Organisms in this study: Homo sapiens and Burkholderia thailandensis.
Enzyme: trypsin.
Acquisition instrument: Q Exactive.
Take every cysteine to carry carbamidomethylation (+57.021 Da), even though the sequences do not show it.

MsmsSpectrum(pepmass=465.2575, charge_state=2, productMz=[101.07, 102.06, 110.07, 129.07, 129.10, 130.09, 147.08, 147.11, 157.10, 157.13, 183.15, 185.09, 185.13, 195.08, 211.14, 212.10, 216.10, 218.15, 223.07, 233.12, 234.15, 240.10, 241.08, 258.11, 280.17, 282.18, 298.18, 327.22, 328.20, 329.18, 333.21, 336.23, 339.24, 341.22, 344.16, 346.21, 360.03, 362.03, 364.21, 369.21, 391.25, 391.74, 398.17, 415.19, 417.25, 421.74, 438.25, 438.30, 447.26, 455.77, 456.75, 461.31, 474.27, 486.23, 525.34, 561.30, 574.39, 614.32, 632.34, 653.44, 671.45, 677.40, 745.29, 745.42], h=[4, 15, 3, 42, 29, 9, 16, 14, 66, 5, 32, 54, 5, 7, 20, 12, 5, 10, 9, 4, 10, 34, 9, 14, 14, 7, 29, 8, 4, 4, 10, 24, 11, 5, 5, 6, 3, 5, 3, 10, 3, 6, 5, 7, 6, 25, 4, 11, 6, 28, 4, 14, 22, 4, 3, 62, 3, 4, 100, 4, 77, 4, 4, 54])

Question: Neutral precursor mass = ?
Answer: First m/z − 1.00728, then × 2: 928.500 Da.

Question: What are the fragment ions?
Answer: 101.07 = Q immonium, 129.07 = GA internal, 129.10 = y(1)-H2O+, 130.09 = y(1)-NH3+, 147.11 = y(1)+, 157.10 = a(2)+, 157.13 = LA-CO internal, 183.15 = PL-CO internal, 185.09 = b(2)+, 185.13 = LA internal, 211.14 = PL internal, 216.10 = ASG internal, 218.15 = y(2)+, 280.17 = b(3)-H2O+, 282.18 = PLA internal, 298.18 = b(3)+, 328.20 = y(3)-H2O+, 329.18 = y(3)-NH3+, 341.22 = a(4)+, 344.16 = SGAQ internal, 346.21 = y(3)+, 364.21 = y(8)-H2O++, 369.21 = b(4)+, 417.25 = y(4)+, 421.74 = y(9)++, 474.27 = y(5)+, 561.30 = y(6)+, 632.34 = y(7)+, 745.42 = y(8)+

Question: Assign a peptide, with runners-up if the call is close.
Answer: SPLASGAQAK (99%)

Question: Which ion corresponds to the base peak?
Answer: The peak at m/z 632.34 belongs to y(7)+, i.e. the last 7 residues (ASGAQAK), charge 1+.